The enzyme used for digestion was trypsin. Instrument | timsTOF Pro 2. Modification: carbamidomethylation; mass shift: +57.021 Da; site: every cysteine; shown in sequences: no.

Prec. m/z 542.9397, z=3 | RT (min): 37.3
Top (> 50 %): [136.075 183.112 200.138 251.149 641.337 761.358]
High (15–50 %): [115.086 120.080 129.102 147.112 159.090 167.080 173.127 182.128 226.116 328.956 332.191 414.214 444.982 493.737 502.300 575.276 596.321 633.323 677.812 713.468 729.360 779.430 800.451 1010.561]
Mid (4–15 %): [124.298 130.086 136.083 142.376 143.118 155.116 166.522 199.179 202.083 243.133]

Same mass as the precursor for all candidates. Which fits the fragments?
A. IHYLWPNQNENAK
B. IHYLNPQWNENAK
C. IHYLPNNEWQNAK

Pick B, IHYLNPQWNENAK. The matched b and y ions number 5 for A, 8 for B and 4 for C.

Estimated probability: 99%
Ions assigned: y1-H2O+ at 129.10, y1-NH3+ at 130.09, imm Y at 136.08, y1+ at 147.11, imm W at 159.09, y2-H2O+ at 200.14, internal PQ at 226.12, b2+ at 251.15, y3+ at 332.19, b3+ at 414.21, y8++ at 493.74, y5+ at 575.28, b5+ at 641.34, y6+ at 761.36